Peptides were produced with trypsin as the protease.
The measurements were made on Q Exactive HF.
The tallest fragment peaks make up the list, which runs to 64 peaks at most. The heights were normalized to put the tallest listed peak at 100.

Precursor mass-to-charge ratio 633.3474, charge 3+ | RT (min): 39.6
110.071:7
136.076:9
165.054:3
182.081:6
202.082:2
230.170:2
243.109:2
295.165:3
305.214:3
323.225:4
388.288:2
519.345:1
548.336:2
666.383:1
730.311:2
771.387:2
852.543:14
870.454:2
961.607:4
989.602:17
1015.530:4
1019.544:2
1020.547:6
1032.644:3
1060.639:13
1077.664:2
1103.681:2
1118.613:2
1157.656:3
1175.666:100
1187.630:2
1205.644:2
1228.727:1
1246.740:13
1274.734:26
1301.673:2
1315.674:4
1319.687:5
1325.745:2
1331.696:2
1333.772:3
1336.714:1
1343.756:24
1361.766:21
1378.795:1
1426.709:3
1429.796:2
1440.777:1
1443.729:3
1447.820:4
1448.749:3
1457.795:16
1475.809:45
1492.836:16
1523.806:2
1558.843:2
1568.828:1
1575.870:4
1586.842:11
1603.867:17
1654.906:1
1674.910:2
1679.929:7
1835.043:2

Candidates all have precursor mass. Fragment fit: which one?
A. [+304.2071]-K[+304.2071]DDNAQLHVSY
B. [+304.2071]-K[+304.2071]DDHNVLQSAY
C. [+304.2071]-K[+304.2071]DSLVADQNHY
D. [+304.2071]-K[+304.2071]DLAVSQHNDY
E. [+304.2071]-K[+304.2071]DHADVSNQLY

Result: E, [+304.2071]-K[+304.2071]DHADVSNQLY. Matches (b and y ions) = 2 for A, 2 for B, 2 for C, 2 for D and 10 for E.

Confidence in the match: very high
Identified fragments: 110.071 [imm(H)], 136.076 [imm(Y)], 182.081 [y1], 202.082 [internal SN], 243.109 [internal NQ], 295.165 [y2], 305.214 [tag ion], 852.543 [b2], 961.607 [a3], 989.602 [b3], 1032.644 [a4], 1060.639 [b4], 1157.656 [b5-H2O], 1175.666 [b5], 1246.740 [a6], 1274.734 [b6], 1333.772 [a7], 1343.756 [b7-H2O], 1361.766 [b7], 1447.820 [a8], 1457.795 [b8-H2O], 1475.809 [b8], 1575.870 [a9], 1586.842 [b9-NH3], 1603.867 [b9]